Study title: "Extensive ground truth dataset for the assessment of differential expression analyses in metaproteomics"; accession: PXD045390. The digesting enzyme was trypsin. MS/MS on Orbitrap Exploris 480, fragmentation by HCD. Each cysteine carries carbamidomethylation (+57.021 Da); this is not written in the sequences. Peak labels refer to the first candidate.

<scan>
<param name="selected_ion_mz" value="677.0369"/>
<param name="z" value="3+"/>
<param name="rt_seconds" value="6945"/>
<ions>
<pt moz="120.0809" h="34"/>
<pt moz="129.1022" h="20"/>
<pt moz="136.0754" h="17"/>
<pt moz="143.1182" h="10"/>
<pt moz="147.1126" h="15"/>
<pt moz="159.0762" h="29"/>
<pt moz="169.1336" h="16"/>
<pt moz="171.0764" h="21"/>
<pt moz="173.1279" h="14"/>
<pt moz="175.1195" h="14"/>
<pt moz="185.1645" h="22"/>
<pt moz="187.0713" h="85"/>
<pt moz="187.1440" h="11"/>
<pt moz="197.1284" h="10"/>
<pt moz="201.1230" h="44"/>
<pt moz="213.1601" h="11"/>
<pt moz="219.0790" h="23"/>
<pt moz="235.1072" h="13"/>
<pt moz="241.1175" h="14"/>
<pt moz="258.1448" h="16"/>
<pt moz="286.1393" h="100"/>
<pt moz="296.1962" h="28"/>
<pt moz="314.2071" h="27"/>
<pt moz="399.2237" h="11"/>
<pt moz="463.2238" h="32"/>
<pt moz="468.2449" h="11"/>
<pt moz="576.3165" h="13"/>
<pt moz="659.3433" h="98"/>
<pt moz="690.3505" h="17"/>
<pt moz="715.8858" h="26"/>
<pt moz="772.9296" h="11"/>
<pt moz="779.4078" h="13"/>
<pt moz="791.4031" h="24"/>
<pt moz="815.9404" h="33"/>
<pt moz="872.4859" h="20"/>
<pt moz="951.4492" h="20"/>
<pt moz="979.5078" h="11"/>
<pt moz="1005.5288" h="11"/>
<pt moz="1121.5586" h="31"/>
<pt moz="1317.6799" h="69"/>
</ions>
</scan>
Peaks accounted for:
120.0809	imm. F
129.1022	y1-H2O
147.1126	y1
159.0762	a2
169.1336	int PV-CO
173.1279	int IS-CO
185.1645	int VI-CO
187.0713	b2
197.1284	int PV
201.1230	int IS
213.1601	int VI
258.1448	a3
286.1393	b3
296.1962	int ISL-H2O
314.2071	int ISL
399.2237	b4
468.2449	b5-H2O
659.3433	y13^2+
715.8858	y14^2+
779.4078	y7
815.9404	y16^2+
872.4859	y17^2+
951.4492	y9
1121.5586	y11
1317.6799	y13
Matches:
#1 DAVISLLPVGLGDKGGEFNK (prob. 0.90)
Elemental formula: C91H149N23O29
Precursor mass error: -0.1 ppm
Matched intensity: 77%
Backbone bonds with an ion: 9 of 19
Measured neutral mass: 2028.089 Da
Order not shown by the fragments: D1-A2, S5-L6, P8-V9, G10-L11, G12-D13, K14-N19
Another precursor seems to contribute: VNGSCDMFLTLTNLGSGSR, 3+, precursor 676.99. Ions: y1 175.1195, y5 463.2238, y7 690.3505, y8 791.4031, y10 1005.5288